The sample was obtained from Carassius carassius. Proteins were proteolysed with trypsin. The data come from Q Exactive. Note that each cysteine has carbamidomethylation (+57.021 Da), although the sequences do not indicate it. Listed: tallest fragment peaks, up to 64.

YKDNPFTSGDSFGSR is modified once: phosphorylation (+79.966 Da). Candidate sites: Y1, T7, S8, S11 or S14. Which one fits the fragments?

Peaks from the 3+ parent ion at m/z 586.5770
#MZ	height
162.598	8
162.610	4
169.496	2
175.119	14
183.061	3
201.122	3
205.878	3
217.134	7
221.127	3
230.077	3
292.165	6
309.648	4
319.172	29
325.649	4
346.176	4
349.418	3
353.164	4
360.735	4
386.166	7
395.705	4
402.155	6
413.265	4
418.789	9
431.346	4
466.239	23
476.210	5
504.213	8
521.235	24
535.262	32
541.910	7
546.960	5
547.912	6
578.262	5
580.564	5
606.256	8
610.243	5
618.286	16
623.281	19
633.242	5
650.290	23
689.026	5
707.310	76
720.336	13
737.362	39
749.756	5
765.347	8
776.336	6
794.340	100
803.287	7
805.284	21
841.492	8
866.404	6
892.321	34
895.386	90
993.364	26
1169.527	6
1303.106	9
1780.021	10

The modified site is S11, giving YKDNPFTSGDS(ph)FGSR. Supporting ion data: y5 at 633.242 and y7 at 805.284. Fit: S11, not S8. S11 accounts for y3 at 319.172 and y4 at 466.239, which S14 cannot do. S11 accounts for y7 at 805.284, b7 at 866.404 and y8 at 892.321, which T7 cannot do.

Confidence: 99%
Peaks accounted for: {"175.119": "y1", "319.172": "y3", "466.239": "y4", "633.242": "y5", "805.284": "y7", "892.321": "y8", "993.364": "y9", "292.165": "b2", "521.235": "b4", "618.286": "b5", "309.648": "b5^2+", "765.347": "b6", "866.404": "b7", "535.262": "y5-H3PO4", "650.290": "y6-H3PO4", "325.649": "y6-H3PO4^2+", "707.310": "y7-H3PO4", "794.340": "y8-H3PO4", "895.386": "y9-H3PO4", "610.243": "y11-H2O^2+", "504.213": "b4-NH3", "737.362": "a6", "580.564": "precursor-H2O^3+", "230.077": "DN internal", "346.176": "PFT internal"}